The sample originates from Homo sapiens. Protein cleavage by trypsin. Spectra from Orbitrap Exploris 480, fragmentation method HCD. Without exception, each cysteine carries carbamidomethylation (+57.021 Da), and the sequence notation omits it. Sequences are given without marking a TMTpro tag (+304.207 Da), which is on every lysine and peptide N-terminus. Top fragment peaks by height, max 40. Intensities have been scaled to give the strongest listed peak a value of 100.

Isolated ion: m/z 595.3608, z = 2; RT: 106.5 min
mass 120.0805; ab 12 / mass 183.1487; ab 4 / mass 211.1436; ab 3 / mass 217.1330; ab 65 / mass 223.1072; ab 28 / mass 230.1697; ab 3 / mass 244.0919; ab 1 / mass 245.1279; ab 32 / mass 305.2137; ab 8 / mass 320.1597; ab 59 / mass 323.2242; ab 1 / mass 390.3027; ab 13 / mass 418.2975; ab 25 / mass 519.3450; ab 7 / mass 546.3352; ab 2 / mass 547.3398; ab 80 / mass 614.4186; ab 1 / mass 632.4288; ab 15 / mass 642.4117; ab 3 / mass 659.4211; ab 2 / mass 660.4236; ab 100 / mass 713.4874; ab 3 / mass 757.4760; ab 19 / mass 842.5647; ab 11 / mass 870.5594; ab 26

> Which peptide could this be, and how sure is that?
1. IEIPLPFG	high

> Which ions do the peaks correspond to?
mz,ion
223.1072,y2
320.1597,y3
418.2975,b1
547.3398,b2
660.4236,b3
757.4760,b4
870.5594,b5
642.4117,b3-H2O
390.3027,a1
519.3450,a2
632.4288,a3
842.5647,a5
183.1487,internal IP-CO
211.1436,internal IP
217.1330,internal PF-CO
245.1279,internal PF
120.0805,immonium F
305.2137,cleaved tag

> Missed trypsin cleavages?
Missed sites: 0.